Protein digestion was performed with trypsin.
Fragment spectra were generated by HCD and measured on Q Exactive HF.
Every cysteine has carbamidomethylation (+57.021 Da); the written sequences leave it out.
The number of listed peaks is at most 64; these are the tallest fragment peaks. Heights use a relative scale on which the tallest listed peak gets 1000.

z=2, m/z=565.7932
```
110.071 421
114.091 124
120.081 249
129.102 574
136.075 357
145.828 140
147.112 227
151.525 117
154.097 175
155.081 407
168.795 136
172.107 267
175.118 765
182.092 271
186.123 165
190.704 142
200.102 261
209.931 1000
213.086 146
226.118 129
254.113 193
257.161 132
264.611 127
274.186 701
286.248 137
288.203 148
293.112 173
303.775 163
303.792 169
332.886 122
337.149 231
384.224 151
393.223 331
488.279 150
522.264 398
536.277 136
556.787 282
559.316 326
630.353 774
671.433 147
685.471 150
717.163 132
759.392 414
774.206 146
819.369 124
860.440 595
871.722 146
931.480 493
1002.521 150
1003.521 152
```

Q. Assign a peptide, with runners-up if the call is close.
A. QAATEAAEIAR, 0.99

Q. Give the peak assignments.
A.
- 630.353: y6
- 175.118: y1
- 860.440: y8
- 931.480: y9
- 759.392: y7
- 559.316: y5
- 556.787: prec-H2O^2
- 182.092: b2-H2O
- 172.107: a2
- 200.102: b2
- 254.113: b3-NH3
- 1003.521: y10+i
- 1002.521: y10
- 488.279: y4